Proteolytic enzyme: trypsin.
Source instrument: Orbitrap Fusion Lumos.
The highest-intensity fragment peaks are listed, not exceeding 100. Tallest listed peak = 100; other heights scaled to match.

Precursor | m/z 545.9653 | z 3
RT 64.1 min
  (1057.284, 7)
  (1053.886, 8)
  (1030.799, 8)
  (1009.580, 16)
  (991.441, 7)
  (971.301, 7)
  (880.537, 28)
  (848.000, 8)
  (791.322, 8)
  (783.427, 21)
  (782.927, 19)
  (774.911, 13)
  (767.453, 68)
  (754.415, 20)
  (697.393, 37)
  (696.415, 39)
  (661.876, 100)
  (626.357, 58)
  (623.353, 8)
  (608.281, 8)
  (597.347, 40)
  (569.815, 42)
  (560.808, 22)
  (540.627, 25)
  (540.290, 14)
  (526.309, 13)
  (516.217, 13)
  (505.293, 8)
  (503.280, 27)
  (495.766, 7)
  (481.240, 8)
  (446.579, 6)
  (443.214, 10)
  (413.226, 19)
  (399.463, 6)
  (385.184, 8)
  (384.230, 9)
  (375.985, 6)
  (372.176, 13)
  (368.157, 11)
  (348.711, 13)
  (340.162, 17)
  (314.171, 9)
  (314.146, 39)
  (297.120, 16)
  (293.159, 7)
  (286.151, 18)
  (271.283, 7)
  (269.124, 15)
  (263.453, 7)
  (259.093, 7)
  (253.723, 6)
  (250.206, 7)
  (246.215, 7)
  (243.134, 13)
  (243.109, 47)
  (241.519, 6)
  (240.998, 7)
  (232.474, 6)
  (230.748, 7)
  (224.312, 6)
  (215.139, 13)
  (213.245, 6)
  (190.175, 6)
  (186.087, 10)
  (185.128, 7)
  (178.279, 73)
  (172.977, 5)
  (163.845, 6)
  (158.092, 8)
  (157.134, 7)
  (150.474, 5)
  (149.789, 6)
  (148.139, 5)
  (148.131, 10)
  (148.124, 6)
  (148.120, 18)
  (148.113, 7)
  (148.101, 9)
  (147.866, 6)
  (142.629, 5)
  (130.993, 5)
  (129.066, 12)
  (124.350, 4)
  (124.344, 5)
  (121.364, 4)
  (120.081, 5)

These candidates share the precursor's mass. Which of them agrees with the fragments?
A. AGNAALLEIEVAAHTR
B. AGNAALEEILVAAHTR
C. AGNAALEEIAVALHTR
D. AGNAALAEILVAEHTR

Selected: C, AGNAALEEIAVALHTR.

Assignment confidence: 0.99
Peak assignments:
  129.066 b2
  157.134 internal AL-28
  158.092 y1-17
  185.128 internal AL
  186.087 internal NA
  215.139 internal LE-28
  243.109 b3
  243.134 internal LE
  259.093 internal EE
  286.151 a4
  297.120 b4-17
  314.146 b4
  314.171 internal ALE
  348.711 y6^2+
  368.157 b5-17
  372.176 internal LEE
  384.230 y7^2+
  385.184 b5
  413.226 y3
  443.214 internal ALEE
  481.240 b6-17
  503.280 y14^3+
  505.293 y9^2+
  526.309 y4
  540.290 prec-17^3+
  540.627 prec-17^3+ isotope
  560.808 y10-18^2+
  569.815 y10^2+
  597.347 y5
  626.357 y11^2+
  661.876 y12^2+
  696.415 y6
  697.393 y13^2+
  754.415 y14^2+
  767.453 y7
  782.927 y15^2+
  783.427 y15^2+ isotope
  880.537 y8
  1009.580 y9